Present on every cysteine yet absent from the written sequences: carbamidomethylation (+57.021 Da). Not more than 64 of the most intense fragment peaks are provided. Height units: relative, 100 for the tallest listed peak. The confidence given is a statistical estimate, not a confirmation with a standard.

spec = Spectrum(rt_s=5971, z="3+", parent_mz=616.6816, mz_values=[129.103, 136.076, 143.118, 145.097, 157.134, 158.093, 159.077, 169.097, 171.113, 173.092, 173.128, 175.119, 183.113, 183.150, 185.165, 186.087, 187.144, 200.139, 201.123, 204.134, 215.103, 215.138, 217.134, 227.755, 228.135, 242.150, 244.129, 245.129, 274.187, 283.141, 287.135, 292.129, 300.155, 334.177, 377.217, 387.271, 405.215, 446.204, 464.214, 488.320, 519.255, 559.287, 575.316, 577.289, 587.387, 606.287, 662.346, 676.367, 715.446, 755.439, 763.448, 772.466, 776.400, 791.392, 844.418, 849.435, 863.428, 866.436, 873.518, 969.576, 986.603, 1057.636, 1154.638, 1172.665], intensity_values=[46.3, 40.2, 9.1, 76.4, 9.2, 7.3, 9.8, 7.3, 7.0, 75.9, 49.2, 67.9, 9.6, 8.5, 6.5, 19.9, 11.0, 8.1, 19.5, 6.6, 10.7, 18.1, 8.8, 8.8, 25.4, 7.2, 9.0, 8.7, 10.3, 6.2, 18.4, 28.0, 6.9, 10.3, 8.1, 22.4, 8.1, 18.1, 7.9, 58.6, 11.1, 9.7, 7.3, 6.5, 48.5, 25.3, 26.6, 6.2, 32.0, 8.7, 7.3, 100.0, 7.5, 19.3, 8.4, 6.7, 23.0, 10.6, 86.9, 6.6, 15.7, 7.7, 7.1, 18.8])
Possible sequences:
- TAAGYLVDALTGQVTLVR (prob. 0.99)
Calculated mass: 1847.0153 Da
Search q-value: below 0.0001
Protein: Lipoprotein (MXAN_1928, Q1DB01)
Neutral mass: 1847.023 Da
Ion assignments: immonium Y (136.08), a2 (145.10), y1-NH3 (158.09), internal TG (159.08), b2 (173.09), internal VT-CO (173.13), y1 (175.12), internal VT-H2O (183.11), internal GQ (186.09), internal LT-CO (187.14), internal QV-CO (200.14), internal VT (201.12), internal VD (215.10), internal LT (215.14), internal QV (228.14), b3 (244.13), y2 (274.19), b4-H2O (283.14), internal TGQ (287.14), internal AGY (292.13), internal DAL (300.16), internal GYL (334.18), y3 (387.27), internal AGYL (405.22), b5-H2O (446.20), b5 (464.21), y4 (488.32), b6-H2O (559.29), y5 (587.39), b7 (676.37), y6 (715.45), y7-NH3 (755.44), y7 (772.47), b8 (791.39), b9-H2O (844.42), y8 (873.52), y9-NH3 (969.58), y9 (986.60), y10 (1057.64), y11 (1172.67)

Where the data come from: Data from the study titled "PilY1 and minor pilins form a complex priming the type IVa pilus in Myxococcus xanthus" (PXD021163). The sample originates from Myxococcus xanthus DK 1622. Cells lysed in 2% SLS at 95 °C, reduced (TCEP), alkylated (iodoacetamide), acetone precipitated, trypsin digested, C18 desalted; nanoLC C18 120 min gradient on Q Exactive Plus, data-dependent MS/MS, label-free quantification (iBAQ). The sample: strain: DK1622 derivative. The protease used was trypsin.